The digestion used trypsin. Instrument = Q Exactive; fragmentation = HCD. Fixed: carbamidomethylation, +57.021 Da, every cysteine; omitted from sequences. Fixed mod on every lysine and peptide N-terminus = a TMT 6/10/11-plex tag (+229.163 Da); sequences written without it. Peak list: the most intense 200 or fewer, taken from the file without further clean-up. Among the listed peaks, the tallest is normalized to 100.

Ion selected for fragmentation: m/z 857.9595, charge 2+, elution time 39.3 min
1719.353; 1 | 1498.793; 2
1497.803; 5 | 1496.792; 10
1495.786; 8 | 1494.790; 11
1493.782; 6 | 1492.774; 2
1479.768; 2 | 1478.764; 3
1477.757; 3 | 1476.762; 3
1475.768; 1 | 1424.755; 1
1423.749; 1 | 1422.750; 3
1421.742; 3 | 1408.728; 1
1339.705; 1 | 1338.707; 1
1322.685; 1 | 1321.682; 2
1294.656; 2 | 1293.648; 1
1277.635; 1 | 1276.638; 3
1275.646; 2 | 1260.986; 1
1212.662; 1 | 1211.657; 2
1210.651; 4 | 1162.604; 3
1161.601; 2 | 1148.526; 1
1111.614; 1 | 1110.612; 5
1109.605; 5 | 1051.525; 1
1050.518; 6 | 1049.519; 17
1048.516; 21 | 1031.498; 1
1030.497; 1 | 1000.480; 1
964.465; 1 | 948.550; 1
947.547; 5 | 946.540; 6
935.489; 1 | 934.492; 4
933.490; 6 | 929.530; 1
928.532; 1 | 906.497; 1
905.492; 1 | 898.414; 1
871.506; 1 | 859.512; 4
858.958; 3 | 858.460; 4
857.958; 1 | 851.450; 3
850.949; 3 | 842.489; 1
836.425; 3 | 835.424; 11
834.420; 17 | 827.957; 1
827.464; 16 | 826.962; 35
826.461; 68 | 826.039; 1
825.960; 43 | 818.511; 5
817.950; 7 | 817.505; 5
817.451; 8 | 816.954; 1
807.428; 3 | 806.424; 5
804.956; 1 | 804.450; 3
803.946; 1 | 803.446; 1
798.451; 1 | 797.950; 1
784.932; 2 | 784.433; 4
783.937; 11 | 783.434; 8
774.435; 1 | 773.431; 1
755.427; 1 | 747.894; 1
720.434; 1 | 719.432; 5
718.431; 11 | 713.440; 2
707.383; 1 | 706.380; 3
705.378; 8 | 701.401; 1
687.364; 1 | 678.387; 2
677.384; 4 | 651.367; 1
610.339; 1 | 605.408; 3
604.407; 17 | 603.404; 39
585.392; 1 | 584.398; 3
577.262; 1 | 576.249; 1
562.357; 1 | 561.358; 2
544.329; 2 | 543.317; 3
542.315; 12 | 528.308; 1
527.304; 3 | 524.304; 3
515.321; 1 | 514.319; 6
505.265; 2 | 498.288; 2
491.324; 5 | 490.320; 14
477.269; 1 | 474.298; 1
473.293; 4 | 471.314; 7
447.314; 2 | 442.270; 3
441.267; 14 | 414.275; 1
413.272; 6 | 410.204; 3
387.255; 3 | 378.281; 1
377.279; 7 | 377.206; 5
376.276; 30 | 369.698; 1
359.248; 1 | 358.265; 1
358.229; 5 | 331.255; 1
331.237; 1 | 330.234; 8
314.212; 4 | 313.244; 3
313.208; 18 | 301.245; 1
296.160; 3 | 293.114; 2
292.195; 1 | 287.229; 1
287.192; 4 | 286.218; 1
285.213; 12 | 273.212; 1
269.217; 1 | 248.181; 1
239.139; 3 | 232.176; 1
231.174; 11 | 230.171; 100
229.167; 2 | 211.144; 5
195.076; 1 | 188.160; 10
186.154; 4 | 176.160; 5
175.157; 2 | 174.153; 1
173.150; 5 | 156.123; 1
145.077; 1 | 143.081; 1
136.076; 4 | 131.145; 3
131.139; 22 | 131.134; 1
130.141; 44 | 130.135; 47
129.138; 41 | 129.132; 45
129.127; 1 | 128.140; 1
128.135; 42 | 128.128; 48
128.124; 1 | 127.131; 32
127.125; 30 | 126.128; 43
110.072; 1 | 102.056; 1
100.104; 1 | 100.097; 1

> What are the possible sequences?
M[Oxidation]QTYEVDLNK 99%

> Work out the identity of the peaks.
376.276 y(1), 490.320 y(2), 603.404 y(3), 718.431 y(4), 817.505 y(5), 946.540 y(6), 1109.605 y(7), 1210.651 y(8), 1338.707 y(9), 377.206 b(1), 505.265 b(2), 898.414 b(5), 358.265 y(1)-H2O, 359.248 y(1)-NH3, 473.293 y(2)-NH3, 585.392 y(3)-H2O, 701.401 y(4)-NH3, 928.532 y(6)-H2O, 1321.682 y(9)-NH3, 441.267 b(2)-CH4SO, 542.315 b(3)-CH4SO, 705.378 b(4)-CH4SO, 834.420 b(5)-CH4SO, 933.490 b(6)-CH4SO, 1048.516 b(7)-CH4SO, 1161.601 b(8)-CH4SO, 1275.646 b(9)-CH4SO, 477.269 a(2), 825.960 precursor-CH4SO 2+, 857.958 precursor 2+, 102.056 immonium E, 136.076 immonium Y, 230.171 intact tag, 126.128 reporter ion, 127.125 reporter ion, 127.131 reporter ion, 128.124 reporter ion, 128.128 reporter ion, 128.135 reporter ion, 128.140 reporter ion, 129.127 reporter ion, 129.132 reporter ion, 129.138 reporter ion, 130.135 reporter ion, 130.141 reporter ion, 131.134 reporter ion, 131.139 reporter ion, 131.145 reporter ion, 231.174 intact tag isotope, 232.176 intact tag 2nd isotope, 377.279 y(1) isotope, 378.281 y(1) 2nd isotope, 442.270 b(2)-CH4SO isotope, 474.298 y(2)-NH3 isotope, 491.324 y(2) isotope, 543.317 b(3)-CH4SO isotope, 604.407 y(3) isotope, 605.408 y(3) 2nd isotope, 706.380 b(4)-CH4SO isotope, 707.383 b(4)-CH4SO 2nd isotope, 719.432 y(4) isotope, 720.434 y(4) 2nd isotope, 818.511 y(5) isotope, 826.461 precursor-CH4SO 2+ isotope, 826.962 precursor-CH4SO 2+ 2nd isotope, 827.464 precursor-CH4SO 2+ 3rd isotope, 835.424 b(5)-CH4SO isotope, 836.425 b(5)-CH4SO 2nd isotope, 929.530 y(6)-H2O isotope, 934.492 b(6)-CH4SO isotope, 935.489 b(6)-CH4SO 2nd isotope, 947.547 y(6) isotope, 948.550 y(6) 2nd isotope, 1049.519 b(7)-CH4SO isotope, 1050.518 b(7)-CH4SO 2nd isotope, 1051.525 b(7)-CH4SO 3rd isotope, 1110.612 y(7) isotope, 1111.614 y(7) 2nd isotope, 1162.604 b(8)-CH4SO isotope, 1211.657 y(8) isotope, 1212.662 y(8) 2nd isotope, 1276.638 b(9)-CH4SO isotope, 1277.635 b(9)-CH4SO 2nd isotope, 1322.685 y(9)-NH3 isotope, 1339.705 y(9) isotope

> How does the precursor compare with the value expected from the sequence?
The calculated m/z is 857.9579, so the error is +1.8 ppm.

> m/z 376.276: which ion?
The peak at m/z 376.276 comes from y(1), that is, the last residue (K), charge 1+.

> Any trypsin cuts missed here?
Count: 0.

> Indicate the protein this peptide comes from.
Succinate dehydrogenase [ubiquinone] iron-sulfur subunit, mitochondrial (Sdhb, Q9CQA3), residues 60 to 69.